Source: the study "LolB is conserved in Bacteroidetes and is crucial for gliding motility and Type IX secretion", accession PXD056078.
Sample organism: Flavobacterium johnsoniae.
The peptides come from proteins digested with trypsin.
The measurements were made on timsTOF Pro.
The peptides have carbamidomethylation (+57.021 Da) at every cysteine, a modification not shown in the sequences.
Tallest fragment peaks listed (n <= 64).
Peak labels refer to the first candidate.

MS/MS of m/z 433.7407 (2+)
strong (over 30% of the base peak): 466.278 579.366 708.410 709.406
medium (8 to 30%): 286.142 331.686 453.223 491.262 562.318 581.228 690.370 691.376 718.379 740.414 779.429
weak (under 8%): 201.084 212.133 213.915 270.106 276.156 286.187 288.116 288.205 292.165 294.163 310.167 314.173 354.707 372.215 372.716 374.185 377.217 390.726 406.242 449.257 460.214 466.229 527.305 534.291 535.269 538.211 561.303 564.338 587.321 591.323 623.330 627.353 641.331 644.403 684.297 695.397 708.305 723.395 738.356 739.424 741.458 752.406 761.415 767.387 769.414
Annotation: b3-H2O (270.106), y2-NH3 (286.187), b3 (288.116), internal-YK (292.165), internal-AEI (314.173), y5 2+ (354.707), y3-NH3 (449.257), y3 (466.278), internal-EIYK (534.291), y4 (579.366), y5-NH3 (691.376), y5 (708.410), y6 (779.429)
What it could be:
#1 SAEIYKR | strong, 90%
Mods: none; Calculated mass: 865.4658 Da; Mass error: +1.2 ppm; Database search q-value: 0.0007; Protein's organism: Flavobacterium johnsoniae; Measured neutral mass: 865.467 Da; Order not shown by the fragments: Y5-R7